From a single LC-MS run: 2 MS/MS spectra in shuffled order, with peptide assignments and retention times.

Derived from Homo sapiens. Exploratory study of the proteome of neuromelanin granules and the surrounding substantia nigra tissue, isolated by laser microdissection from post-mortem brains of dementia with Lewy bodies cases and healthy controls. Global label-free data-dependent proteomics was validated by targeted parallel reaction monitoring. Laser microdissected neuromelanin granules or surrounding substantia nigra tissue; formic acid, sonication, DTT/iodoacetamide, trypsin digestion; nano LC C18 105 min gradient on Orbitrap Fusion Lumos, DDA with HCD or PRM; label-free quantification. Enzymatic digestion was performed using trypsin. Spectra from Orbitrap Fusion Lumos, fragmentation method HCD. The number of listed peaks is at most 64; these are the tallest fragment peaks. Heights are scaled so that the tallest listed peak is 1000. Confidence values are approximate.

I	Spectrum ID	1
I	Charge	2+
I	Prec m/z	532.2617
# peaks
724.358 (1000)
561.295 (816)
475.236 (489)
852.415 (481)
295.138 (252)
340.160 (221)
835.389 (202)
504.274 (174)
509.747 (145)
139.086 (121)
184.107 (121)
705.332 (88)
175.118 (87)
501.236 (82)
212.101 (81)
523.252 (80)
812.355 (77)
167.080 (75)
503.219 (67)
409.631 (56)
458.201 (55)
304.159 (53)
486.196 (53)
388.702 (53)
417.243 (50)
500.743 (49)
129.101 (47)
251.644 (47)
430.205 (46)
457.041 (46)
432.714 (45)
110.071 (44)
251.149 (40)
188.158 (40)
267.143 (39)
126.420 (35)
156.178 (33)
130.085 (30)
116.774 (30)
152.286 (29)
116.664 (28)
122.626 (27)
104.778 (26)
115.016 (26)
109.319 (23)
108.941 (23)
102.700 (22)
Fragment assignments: y1 (175.118); a2 (184.107); b2 (212.101); y2 (304.159); b3 (340.160); y3 (417.243); y8++ (475.236); b4-NH3 (486.196); b4 (503.219); y4 (504.274); precursor-H2O++ (523.252); y5 (561.295); y6 (724.358); y7-NH3 (835.389); y7 (852.415)
Peptide: (cam)-GPQYGSLER (0.85)
Recorded at 24.8 min

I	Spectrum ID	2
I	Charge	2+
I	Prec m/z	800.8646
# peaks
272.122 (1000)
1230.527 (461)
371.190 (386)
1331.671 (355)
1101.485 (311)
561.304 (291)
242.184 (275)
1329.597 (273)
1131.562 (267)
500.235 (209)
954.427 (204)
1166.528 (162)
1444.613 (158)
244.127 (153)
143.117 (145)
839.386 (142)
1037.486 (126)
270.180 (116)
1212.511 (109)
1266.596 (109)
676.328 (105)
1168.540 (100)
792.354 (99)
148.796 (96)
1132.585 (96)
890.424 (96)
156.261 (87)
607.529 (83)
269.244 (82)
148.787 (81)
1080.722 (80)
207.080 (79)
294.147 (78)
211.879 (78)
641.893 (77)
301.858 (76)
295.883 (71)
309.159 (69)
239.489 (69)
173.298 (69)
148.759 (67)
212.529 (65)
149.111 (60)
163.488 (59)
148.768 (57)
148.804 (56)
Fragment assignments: a2 (244.127); b2 (272.122); y2 (294.147); b3 (371.190); b4 (500.235); y5 (561.304); y6 (676.328); y7 (839.386); y8-CH4SO (890.424); y8 (954.427); y9-CH4SO (1037.486); y9 (1101.485); y10-CH4SO (1166.528); y10-H2O (1212.511); y10 (1230.527); y11 (1329.597); y12 (1444.613)
Peptide: (cam)-VDVEFDYDGPLM(ox)K (0.90)
Recorded at 73.4 min